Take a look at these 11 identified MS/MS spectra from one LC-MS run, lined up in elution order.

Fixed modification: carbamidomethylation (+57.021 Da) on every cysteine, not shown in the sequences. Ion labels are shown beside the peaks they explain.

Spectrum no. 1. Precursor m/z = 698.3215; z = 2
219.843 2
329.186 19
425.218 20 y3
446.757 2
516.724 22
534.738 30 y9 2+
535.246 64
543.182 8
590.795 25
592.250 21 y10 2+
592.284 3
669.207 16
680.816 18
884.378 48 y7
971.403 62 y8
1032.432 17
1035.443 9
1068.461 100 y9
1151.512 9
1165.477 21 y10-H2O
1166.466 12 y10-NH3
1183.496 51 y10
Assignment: VLDPSTNDEYSR
Reliability: 0.90
Mass error: -2.1 ppm | Species: Chlamydomonas reinhardtii | Measured neutral mass: 1394.628 Da

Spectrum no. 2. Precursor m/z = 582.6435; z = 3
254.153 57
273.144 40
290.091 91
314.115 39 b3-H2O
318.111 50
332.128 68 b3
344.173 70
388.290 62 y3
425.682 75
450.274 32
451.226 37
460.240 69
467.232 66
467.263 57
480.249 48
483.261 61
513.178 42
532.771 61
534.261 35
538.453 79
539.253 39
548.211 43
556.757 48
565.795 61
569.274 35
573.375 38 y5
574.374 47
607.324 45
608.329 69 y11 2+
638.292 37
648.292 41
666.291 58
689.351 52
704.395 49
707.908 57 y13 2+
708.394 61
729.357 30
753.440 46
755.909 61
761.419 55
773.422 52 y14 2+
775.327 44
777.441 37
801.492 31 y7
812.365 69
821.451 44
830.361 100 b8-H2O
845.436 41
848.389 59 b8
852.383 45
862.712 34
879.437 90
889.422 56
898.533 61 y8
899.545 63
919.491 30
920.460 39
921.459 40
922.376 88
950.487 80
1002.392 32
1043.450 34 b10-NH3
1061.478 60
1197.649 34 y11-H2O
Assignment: EAMAKESTPDINALKK
Reliability: 0.90
Mass error: +3.3 ppm | Species: Chlamydomonas reinhardtii | Measured neutral mass: 1744.909 Da

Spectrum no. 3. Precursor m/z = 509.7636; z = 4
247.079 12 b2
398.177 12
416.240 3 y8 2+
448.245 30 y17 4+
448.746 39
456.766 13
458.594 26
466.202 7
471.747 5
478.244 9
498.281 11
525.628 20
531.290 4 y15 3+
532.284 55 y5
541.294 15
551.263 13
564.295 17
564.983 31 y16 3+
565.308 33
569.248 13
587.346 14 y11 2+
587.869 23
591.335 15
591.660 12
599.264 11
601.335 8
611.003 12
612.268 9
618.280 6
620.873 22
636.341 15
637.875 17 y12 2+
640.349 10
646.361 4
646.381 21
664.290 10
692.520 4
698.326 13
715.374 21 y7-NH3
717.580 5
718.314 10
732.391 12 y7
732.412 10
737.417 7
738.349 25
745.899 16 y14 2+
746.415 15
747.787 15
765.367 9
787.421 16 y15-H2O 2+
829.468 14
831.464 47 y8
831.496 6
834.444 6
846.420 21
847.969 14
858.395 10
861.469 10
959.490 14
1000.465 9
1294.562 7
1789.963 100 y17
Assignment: MDPTTSETTKLVSIGDKGR
Reliability: 0.99
Mass error: -0.1 ppm | Species: Chlamydomonas reinhardtii | Measured neutral mass: 2035.025 Da

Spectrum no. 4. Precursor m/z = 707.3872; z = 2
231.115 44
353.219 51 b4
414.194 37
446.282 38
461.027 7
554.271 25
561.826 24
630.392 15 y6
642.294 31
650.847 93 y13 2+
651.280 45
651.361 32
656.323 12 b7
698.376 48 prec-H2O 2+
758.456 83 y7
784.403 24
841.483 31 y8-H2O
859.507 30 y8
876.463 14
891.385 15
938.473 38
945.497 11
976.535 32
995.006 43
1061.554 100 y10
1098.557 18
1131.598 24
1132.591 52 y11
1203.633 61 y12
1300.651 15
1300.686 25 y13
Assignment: LPAASDTQLASAIR
Reliability: 0.99
Mass error: -1.8 ppm | Species: Chlamydomonas reinhardtii | Measured neutral mass: 1412.760 Da

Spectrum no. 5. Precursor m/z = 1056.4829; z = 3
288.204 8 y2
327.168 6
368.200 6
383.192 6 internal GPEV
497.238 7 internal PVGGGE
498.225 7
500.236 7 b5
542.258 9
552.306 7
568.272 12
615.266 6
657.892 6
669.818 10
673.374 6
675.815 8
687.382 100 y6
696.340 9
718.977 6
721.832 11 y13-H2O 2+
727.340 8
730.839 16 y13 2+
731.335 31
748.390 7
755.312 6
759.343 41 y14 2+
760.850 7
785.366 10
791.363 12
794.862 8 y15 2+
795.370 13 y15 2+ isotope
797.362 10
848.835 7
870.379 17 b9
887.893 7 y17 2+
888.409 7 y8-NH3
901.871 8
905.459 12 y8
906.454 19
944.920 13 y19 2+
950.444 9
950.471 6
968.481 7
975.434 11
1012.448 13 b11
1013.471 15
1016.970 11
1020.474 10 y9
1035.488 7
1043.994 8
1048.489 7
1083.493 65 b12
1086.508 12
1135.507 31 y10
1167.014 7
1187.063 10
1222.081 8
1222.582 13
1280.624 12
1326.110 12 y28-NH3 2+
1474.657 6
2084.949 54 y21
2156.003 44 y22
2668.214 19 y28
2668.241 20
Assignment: ALGEEPEGSAAAPVGGGEAGPEVDDSMPQSSLR
Reliability: 0.90
Mass error: -2.9 ppm | Species: Chlamydomonas reinhardtii | Measured neutral mass: 3166.427 Da

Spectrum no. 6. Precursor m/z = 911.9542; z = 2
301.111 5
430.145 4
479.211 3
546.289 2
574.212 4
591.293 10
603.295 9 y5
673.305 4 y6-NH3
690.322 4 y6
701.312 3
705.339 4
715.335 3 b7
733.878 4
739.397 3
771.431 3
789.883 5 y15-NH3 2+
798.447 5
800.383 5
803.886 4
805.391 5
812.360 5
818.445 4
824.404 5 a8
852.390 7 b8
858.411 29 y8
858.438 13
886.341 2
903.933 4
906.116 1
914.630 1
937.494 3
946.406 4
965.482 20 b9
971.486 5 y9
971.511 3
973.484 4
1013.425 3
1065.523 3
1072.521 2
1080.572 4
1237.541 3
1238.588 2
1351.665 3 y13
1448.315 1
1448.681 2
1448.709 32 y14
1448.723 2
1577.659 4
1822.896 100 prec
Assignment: NLFPGGEHLPASPAMER
Reliability: 0.90
Mass error: +5.8 ppm | Species: Chlamydomonas reinhardtii | Measured neutral mass: 1821.894 Da

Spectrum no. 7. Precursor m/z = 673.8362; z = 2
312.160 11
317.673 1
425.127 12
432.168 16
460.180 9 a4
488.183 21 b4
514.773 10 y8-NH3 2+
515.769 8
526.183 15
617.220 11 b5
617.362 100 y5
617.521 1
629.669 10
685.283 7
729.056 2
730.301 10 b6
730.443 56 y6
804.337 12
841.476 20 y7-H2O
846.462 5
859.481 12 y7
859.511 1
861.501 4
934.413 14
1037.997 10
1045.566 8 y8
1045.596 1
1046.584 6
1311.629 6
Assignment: DGEWEISEIIR
Reliability: 0.90
Mass error: +4.8 ppm | Measured neutral mass: 1345.658 Da

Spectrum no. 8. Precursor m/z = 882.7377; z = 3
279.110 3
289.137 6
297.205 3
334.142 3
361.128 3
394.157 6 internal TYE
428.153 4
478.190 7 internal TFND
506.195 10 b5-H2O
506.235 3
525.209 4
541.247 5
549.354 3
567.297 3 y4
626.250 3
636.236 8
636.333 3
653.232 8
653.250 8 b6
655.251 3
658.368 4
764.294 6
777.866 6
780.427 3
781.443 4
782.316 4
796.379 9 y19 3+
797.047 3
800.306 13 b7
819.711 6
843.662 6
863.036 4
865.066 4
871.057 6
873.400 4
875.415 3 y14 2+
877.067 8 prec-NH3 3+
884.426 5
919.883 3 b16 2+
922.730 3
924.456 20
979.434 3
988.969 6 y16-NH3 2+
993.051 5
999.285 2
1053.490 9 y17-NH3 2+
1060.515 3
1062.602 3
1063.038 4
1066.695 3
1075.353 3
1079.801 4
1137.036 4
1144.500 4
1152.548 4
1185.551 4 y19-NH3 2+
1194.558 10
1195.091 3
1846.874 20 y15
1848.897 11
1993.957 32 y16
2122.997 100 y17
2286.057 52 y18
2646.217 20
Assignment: DGSTYEFPVNHTFNDNQISWFK
Reliability: 0.90
Mass error: +3.4 ppm | Species: Chlamydomonas reinhardtii | Measured neutral mass: 2645.191 Da

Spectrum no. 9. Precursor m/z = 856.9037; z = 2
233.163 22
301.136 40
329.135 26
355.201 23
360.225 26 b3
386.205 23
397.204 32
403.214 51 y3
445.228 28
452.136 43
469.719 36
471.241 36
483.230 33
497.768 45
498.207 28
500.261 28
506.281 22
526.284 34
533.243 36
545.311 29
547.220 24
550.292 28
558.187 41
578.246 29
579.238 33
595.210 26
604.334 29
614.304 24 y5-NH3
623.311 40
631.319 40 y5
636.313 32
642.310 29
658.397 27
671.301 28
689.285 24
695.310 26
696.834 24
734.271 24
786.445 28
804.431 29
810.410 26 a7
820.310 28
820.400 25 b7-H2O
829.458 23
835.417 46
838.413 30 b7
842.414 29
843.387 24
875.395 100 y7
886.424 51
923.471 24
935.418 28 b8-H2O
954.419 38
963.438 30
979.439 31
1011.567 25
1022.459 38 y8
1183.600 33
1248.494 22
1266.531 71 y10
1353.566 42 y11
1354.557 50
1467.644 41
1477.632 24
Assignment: VFISDEFDEDLMPR
Reliability: 0.90
Mass error: +9.6 ppm | Species: Chlamydomonas reinhardtii | Measured neutral mass: 1711.793 Da

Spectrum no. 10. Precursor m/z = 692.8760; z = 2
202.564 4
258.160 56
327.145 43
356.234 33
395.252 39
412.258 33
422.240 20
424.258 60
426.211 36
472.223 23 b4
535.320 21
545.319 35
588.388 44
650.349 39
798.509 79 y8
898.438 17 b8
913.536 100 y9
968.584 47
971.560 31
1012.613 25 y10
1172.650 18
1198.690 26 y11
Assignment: DAWVDPITAGLVK
Reliability: 0.90
Mass error: -1.7 ppm | Species: Chlamydomonas reinhardtii | Measured neutral mass: 1383.737 Da

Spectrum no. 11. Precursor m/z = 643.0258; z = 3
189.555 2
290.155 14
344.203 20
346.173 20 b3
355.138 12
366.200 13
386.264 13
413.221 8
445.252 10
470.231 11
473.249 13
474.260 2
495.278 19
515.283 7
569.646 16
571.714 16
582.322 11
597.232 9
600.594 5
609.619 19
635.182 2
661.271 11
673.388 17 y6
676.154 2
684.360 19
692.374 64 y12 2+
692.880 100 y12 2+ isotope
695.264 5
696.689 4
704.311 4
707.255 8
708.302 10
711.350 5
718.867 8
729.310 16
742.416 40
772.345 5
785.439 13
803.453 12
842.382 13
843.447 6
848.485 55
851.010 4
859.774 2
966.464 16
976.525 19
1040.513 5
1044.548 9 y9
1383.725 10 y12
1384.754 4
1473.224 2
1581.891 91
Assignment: TMLVVPELELELEKAGR
Reliability: 0.90
Mass error: +3.1 ppm | Species: Chlamydomonas reinhardtii | Measured neutral mass: 1926.056 Da

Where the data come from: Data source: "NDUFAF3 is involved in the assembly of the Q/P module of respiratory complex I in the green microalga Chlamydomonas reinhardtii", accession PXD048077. Species of origin: Chlamydomonas reinhardtii. Sample details: material: purified mitochondria; extract: immunoprecipitation eluate. Peptides were produced with trypsin as the protease. Instrument used: Q Exactive.